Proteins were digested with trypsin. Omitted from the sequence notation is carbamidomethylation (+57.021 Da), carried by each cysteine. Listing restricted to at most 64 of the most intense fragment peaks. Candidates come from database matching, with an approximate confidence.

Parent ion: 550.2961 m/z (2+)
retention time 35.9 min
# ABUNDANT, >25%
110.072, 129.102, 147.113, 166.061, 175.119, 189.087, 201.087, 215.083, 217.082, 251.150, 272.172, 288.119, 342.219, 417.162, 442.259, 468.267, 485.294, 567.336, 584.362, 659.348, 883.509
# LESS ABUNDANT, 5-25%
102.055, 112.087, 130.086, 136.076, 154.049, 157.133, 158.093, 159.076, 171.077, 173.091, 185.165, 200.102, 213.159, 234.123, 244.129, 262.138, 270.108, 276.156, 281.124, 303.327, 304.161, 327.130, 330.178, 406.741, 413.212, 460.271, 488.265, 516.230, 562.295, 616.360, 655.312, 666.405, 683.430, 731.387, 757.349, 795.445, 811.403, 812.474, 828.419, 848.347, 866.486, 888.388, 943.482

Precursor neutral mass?
The neutral mass is 1098.578 Da, from (m/z − 1.00728) × 2.

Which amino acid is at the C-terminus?
Arginine [R].

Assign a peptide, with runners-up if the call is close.
SEAQ[Deamidated]VVGRPR (99%)

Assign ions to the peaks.
175.119 y1, 272.172 y2, 485.294 y4, 584.362 y5, 683.430 y6, 342.219 y6²⁺, 812.474 y7, 406.741 y7²⁺, 883.509 y8, 442.259 y8²⁺, 217.082 b2, 288.119 b3, 417.162 b4, 516.230 b5, 828.419 b8, 158.093 y1-NH3, 468.267 y4-NH3, 567.336 y5-NH3, 666.405 y6-NH3, 795.445 y7-NH3, 866.486 y8-NH3, 270.108 b3-H2O, 189.087 a2, 173.091 int EA-CO, 201.087 int EA, 102.055 E immonium, 112.087 R-NH3 immonium

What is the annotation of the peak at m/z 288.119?
The ion b3 gives the peak at m/z 288.119; it corresponds to the first 3 residues (SEA), charge 1+.

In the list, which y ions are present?
y1, y2, y4, y5, y6, y7 and y8.